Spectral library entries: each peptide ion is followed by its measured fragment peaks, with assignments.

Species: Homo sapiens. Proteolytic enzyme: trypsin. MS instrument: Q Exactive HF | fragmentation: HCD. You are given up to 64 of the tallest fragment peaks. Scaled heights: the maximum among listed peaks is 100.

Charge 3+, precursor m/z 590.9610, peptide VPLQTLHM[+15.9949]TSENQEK
101.071 14 immonium Q
110.072 26 immonium H
112.051 23
117.066 12
129.067 14
129.102 36 y1-18
130.087 16 y1-17
136.063 22
136.076 100
147.113 36 y1
152.057 19
156.078 12
157.060 41
162.088 13
169.135 24 a2
175.120 26
183.149 51
197.129 18 b2
200.103 15
202.084 19
211.145 23
217.777 80
234.145 17
242.151 12
243.146 29
258.146 20 y2-18
262.151 58
276.156 30 y2
293.115 12
298.179 21
302.175 13
304.163 27
339.204 19 internal PLQ
345.703 18
348.120 16
389.240 29
434.202 13
445.234 15
536.609 26
551.939 14
557.937 38 y14^3
558.278 43
569.910 12
573.327 15
596.782 55
639.830 28
654.294 15
654.807 11
667.307 15 y11^2
686.305 23
690.830 17
722.832 23 y12-17^2
731.345 12 y12^2
752.839 25
755.880 13 y13-64^2
760.351 11
785.340 13
787.882 34 y13^2
804.411 14 y14-64^2
815.355 22
835.379 20 y7
836.407 26 y14^2
911.485 19
982.431 18 y8
Match probability: 0.99

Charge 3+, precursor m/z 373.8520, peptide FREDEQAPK
101.071 6 immonium Q
102.055 10 immonium E
103.055 3
110.072 6
113.071 3
115.051 6
116.071 3
120.081 100 immonium F
122.081 3
129.066 6
129.102 40 y1-18
130.087 9 y1-17
134.082 4
141.066 3
141.102 4 internal AP-28
147.113 16 y1
155.082 3
159.113 4
169.097 4 internal AP
175.119 3
177.102 5
181.061 6
182.093 3
217.680 14
226.155 8 y2-18
227.067 3
244.166 32 y2
258.139 3
277.147 3
279.661 6
287.150 11 b2-17
293.658 5
304.176 6 b2
315.202 12 y3
320.195 3
322.171 5
325.150 4
339.150 4 b5^2
350.684 5
355.068 5
356.069 7
356.208 8
359.194 5
364.184 7
401.177 6 internal RED
405.224 3 a3
426.235 11 y4-17
430.254 3
433.221 5 b3
443.261 5 y4
456.269 4
469.229 3
475.795 3
484.262 4
530.230 3
537.265 4
541.284 9
548.246 16 b4
570.307 4
581.278 3
586.311 3
598.307 16
677.289 8 b5
694.308 5
Match probability: 0.99

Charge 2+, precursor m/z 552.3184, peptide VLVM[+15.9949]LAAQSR
102.055 12
104.071 14
105.066 11
120.081 64
122.082 18
126.055 14
127.050 9
129.103 45
130.086 17
134.082 19
136.076 27
143.118 10
147.112 36
166.087 28
167.093 12
173.129 92
175.071 12
175.119 29 y1
181.061 9
183.113 9
185.165 77 a2
187.144 15
190.082 10
201.123 22
213.160 100 b2
216.098 21
217.634 24
219.149 10
219.418 18
219.442 24
230.085 16
240.134 9
247.111 17
250.118 11
256.095 9
302.167 12
312.228 11 b3
341.219 26
360.196 19 internal LVM[+15.9949]
364.707 11 y7-64^2
367.200 9
390.213 10 y3
396.704 9 y7^2
414.241 13 y8-64^2
426.725 10
446.241 21 y8^2
455.255 12
461.248 36 y4
520.318 14 parent-64^2
532.287 53 y5
534.240 9
563.309 14
645.368 78 y6
657.359 13
658.353 8
673.377 9
692.363 11
728.402 37 y7-64
792.403 42 y7
827.473 26 y8-64
878.461 14
891.470 23 y8
900.497 10
909.503 12
Match probability: 0.90

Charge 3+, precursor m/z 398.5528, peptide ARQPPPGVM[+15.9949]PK
102.056 4
112.087 3 immonium R-17
127.051 8
129.102 15 y1-18
130.087 6 y1-17
136.076 5
147.113 8 y1
157.133 18
169.134 3
175.119 4
178.606 8 b3^2
180.102 15
181.061 7
185.129 7
204.622 8
211.120 5 b2-17
213.135 17
218.470 27
226.156 4 y2-18
227.132 12 b4^2
228.146 11 b2
244.165 11 y2
254.150 6 internal PGV
266.173 8
275.660 5 b5^2
302.175 7
309.185 3
310.184 4
323.686 28
327.205 4 y3-64
328.209 6 a3
337.189 7
338.826 4
342.182 6
342.825 5
347.152 17
356.204 100 b3
357.165 3
357.720 3
357.832 5
366.726 7
367.160 6
368.485 4
380.233 4
381.201 17
391.202 5 y3
401.184 13 internal PGVM[+15.9949]
410.217 4
421.194 6
438.712 15
453.255 6 b4
483.292 5 y5-64
536.321 12
547.289 9 y5
580.345 24 y6-64
612.345 17
619.363 5
644.344 28 y6
683.350 7
1078.291 3
Match probability: 0.99